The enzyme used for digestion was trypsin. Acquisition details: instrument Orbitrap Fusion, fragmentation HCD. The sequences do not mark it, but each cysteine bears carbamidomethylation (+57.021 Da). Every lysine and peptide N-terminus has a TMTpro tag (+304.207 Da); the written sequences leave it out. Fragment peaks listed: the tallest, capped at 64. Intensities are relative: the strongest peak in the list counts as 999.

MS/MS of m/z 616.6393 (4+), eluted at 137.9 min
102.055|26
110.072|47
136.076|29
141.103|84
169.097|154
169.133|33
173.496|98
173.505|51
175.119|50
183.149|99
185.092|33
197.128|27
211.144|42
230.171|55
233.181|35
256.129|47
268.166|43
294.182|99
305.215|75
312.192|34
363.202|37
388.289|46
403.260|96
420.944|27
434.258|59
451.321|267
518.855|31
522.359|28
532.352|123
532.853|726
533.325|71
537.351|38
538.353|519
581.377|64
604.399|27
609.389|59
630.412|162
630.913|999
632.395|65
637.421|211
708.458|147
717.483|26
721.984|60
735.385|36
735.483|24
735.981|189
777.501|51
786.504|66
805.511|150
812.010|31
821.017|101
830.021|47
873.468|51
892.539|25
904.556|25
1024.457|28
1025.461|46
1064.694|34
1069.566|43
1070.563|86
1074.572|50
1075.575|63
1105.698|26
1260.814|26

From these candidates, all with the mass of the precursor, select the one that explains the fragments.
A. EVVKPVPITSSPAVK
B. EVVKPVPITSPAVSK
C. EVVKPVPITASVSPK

Option: B; peptide: EVVKPVPITSPAVSK.

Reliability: near certain, 99%
Explained peaks:
m/z 102.06: Imm-E
m/z 141.10: int. PA-CO
m/z 169.10: int. PA
m/z 169.13: int. PV-CO
m/z 183.15: int. PI-CO
m/z 185.09: int. SP
m/z 197.13: int. PV
m/z 211.14: int. PI
m/z 256.13: int. SPA
m/z 268.17: int. PAV
m/z 294.18: int. PVP
m/z 305.22: whole tag
m/z 312.19: int. PIT
m/z 403.26: y5²⁺
m/z 434.26: b1
m/z 451.32: y1
m/z 532.85: b4²⁺
m/z 533.33: b2
m/z 538.35: y2
m/z 581.38: b5²⁺
m/z 604.40: a3
m/z 630.91: b6²⁺
m/z 632.40: b3
m/z 637.42: y3
m/z 708.46: y4
m/z 735.98: b8²⁺
m/z 777.50: b9-H2O²⁺
m/z 786.50: b9²⁺
m/z 805.51: y5
m/z 821.02: b10-H2O²⁺
m/z 830.02: b10²⁺
m/z 892.54: y6
m/z 1064.69: b4
m/z 1260.81: b6